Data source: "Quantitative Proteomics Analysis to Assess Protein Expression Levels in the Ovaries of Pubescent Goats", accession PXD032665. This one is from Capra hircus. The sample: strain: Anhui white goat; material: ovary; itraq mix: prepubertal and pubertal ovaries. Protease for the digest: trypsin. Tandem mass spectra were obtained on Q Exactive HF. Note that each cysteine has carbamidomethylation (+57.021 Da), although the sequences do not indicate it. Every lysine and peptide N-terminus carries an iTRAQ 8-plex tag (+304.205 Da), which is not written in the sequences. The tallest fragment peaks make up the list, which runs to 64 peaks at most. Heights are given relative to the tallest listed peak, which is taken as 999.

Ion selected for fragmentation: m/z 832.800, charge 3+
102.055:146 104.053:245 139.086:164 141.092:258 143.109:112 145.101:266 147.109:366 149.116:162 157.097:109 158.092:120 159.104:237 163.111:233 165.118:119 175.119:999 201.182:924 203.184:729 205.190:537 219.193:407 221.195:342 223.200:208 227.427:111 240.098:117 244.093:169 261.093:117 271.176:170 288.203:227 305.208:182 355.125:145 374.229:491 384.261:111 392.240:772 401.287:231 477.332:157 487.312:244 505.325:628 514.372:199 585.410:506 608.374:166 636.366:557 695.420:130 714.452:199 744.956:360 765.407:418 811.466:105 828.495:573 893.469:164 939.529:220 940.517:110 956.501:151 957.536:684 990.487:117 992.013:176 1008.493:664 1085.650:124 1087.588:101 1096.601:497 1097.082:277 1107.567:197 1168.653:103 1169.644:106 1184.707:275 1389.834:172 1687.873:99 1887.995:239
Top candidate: SLMEQDVKENEALLLR
ID confidence: 99%
Mods: only the fixed ones; Molecular formula: C94[13C]14H186N28[15N]2O34S; Theoretical neutral mass: 2495.3879 Da; Share of listed intensity explained: 58%; Cleavages seen: 15 of 15; Species: Capra hircus
What each peak is: y1 = 175.119, b1 = 392.240, y8 = 957.536, b6 = 1008.493, b2 = 505.325, y7 = 828.495, b3 = 636.366, y5 = 585.410, b14-NH3 2+ = 1096.601, b4 = 765.407, y10 2+ = 744.956, Imm-M = 104.053, b2-H2O = 487.312, y3 = 401.287, y2 = 288.203, y8-H2O = 939.529, y4 = 514.372, y6 = 714.452, b7 = 1107.567, b12 2+ = 992.013, y9 = 1389.834, y2-NH3 = 271.176, int. QD = 244.093, a3 = 608.374, b5 = 893.469, a2 = 477.332, b11 2+ = 956.501, Imm-E = 102.055, y9 2+ = 695.420, y1-NH3 = 158.092, b6-H2O = 990.487, y3-NH3 = 384.261, y8-NH3 = 940.517, y7-NH3 = 811.466